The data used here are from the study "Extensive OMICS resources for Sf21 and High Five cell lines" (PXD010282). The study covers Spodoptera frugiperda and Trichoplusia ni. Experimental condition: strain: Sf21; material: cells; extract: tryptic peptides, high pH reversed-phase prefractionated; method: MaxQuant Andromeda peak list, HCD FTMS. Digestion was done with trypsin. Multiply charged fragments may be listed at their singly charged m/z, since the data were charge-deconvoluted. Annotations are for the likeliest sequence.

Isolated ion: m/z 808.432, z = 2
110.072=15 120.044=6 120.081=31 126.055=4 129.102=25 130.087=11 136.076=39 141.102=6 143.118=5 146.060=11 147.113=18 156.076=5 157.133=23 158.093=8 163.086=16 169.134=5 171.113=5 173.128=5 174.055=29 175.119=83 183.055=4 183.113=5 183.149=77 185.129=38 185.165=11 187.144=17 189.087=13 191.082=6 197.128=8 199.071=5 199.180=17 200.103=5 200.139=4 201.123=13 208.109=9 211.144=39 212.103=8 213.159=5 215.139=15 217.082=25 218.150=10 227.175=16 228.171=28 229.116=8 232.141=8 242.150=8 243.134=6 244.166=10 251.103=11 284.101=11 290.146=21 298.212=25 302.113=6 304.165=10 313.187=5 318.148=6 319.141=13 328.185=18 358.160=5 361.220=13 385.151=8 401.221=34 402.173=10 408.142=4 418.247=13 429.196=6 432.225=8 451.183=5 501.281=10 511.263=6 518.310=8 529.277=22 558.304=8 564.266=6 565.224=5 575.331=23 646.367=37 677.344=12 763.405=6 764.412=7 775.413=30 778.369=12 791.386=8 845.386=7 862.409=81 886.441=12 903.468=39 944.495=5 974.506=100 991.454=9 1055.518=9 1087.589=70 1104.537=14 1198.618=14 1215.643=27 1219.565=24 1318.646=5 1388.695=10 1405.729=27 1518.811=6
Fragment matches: y(1) = 175.119; y(4) = 518.310; y(5) = 575.331; y(6) = 646.367; y(7) = 775.413; y(8) = 903.468; y(9) = 974.506; y(10) = 1087.589; y(11) = 1215.643; y(12) = 1405.729; y(13) = 1518.811; b(2) = 211.144; b(3) = 401.221; b(4) = 529.277; y(1)-NH3 = 158.093; y(4)-NH3 = 501.281; y(5)-NH3 = 558.304; y(8)-NH3 = 886.441; y(11)-NH3 = 1198.618; y(12)-NH3 = 1388.695; b(4)-H2O = 511.263; a(2) = 183.149; internal-LA-CO = 157.133; internal-LA = 185.129; internal-AQ = 200.103; internal-QL = 242.150; internal-LW[Trp->Kynurenin] = 304.165; internal-QLA = 313.187; internal-W[Trp->Kynurenin]Q = 319.141; internal-LW[Trp->Kynurenin]Q = 432.225; immonium F = 120.081
Possible identities:
1) PLW[Trp->Kynurenin]QLAQEAGPFVR: 0.90
Modified residues: oxidation to kynurenine on W3 | Chemical formula: C75H114N20O20 | Share of listed intensity explained: 50% | Bond coverage: 11 of 13 | Stretches of unproven order: P11-V13